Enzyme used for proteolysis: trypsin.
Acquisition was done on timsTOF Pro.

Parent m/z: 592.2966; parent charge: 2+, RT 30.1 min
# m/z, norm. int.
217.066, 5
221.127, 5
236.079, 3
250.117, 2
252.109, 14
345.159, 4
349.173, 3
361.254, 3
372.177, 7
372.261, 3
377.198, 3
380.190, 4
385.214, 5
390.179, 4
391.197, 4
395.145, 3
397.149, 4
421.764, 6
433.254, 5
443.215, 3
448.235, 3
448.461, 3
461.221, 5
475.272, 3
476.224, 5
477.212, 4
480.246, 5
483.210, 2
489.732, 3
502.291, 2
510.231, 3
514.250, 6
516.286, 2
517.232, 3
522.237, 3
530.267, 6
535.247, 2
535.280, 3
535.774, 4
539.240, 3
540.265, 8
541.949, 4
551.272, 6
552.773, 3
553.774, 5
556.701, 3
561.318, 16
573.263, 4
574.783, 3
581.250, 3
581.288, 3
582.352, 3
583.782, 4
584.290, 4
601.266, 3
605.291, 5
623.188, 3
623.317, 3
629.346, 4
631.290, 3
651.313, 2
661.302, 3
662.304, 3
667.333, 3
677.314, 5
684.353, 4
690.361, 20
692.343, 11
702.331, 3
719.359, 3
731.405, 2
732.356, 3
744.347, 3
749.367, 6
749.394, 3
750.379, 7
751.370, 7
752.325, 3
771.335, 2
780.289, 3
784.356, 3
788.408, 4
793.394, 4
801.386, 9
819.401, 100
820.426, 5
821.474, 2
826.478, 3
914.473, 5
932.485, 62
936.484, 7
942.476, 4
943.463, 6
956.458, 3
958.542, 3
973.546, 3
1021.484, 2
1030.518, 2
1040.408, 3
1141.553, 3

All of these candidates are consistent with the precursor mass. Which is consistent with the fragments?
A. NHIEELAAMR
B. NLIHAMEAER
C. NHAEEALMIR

Candidate A: NHIEELAAMR. The matched b and y ions number 8 for A, 2 for B and 3 for C.

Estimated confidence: confident, 99%
Identified fragments:
ion	m/z
y3	377.198
y4	448.235
y5	561.318
y6	690.361
y7	819.401
y8	932.485
y9++	535.280
b2	252.109
y7-H2O	801.386
y8-H2O	914.473
b4-H2O	476.224
b4-NH3	477.212
p-NH3++	583.782
int IEE	372.177
int HIE	380.190
int EELA	443.215